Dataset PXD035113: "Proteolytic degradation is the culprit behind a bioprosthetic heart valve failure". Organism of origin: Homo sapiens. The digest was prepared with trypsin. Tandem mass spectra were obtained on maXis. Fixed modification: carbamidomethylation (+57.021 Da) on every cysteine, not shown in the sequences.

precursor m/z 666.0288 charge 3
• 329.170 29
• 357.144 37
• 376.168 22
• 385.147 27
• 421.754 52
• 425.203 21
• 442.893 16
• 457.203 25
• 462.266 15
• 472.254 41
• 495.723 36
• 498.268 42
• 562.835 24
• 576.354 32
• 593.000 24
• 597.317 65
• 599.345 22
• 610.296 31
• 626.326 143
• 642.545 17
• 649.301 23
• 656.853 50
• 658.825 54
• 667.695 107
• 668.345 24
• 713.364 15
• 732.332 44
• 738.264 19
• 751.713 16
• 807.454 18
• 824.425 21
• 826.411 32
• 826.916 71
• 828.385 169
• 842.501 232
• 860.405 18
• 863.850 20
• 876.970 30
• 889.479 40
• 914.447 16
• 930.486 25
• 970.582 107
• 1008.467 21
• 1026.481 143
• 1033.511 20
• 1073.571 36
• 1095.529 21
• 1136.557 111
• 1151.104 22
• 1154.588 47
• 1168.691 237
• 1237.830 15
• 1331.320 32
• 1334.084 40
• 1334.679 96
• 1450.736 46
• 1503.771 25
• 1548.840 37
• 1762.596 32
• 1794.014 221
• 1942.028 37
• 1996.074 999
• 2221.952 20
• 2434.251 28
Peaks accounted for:
y8 2+ 421.75
b4 472.25
b6 626.33
b7 713.36
b16 2+ 826.41
b8 828.39
y8 842.50
y9 970.58
b10-H2O 1008.47
b10 1026.48
b11-H2O 1136.56
b11 1154.59
y11 1168.69
y17 1794.01
p 1996.07
Suggested sequence: SDIRPGSDPTKPDATLVVK (confidence 90%)
PTMs: none; Precursor error: +0.5 ppm; Share of listed intensity explained: 62%; Source protein: Inter-alpha-trypsin inhibitor heavy chain H3 (ITIH3, Q06033); Species: Homo sapiens; Cleavage: one end was not made by the enzyme